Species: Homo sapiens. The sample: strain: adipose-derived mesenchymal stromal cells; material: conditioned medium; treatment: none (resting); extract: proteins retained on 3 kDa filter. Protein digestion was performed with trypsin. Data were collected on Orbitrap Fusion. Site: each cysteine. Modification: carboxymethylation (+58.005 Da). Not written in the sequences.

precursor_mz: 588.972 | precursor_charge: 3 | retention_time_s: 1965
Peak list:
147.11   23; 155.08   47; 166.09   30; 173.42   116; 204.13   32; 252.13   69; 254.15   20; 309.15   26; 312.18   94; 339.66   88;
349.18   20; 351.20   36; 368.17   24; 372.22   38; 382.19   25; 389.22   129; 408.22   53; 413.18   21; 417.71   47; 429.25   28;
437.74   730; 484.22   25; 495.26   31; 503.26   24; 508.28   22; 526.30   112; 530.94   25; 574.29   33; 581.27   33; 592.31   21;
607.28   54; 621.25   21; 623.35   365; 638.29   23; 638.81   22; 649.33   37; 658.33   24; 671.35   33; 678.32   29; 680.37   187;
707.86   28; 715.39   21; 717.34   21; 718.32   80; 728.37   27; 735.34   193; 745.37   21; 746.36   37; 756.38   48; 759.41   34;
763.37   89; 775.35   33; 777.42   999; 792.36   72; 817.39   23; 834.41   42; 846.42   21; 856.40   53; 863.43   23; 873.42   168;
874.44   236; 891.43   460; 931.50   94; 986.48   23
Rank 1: VGPPGPSGNAGPPGPPGPAGK
Match probability: 99%
Modified residues: none
Elemental formula: C78H121N23O24
Theoretical neutral mass: 1763.8955 Da
Matched intensity: 72%
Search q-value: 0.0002
Source protein: Collagen alpha-1(I) chain (COL1A1, P02452)
Location: 883-903
Organism: Homo sapiens
Residues whose order the peaks leave open: V1-P3, P6-S7, P18-A19
Peak identities:
* 777.42 = y9+
* 437.74 = y10++
* 891.43 = b11+
* 623.35 = y7+
* 680.37 = y8+
* 873.42 = b11-H2O+
* 389.22 = y9++
* 526.30 = y6+
* 312.18 = y7++
* 931.50 = y11+
* 763.37 = b9+
* 252.13 = internal GPP
* 408.22 = b5+
* 756.38 = y18++
* 155.08 = internal GP
* 834.41 = b10+
* 372.22 = y4+
* 649.33 = b8+
* 351.20 = b4+
* 204.13 = y2+
* 429.25 = y5+
* 309.15 = internal GPPG
* 503.26 = internal PPGPPG
* 147.11 = y1+
* 863.43 = a11+
* 817.39 = b10-NH3+
* 592.31 = b7+
* 745.37 = b9-H2O+
* 254.15 = b3+
* 349.18 = internal PPGP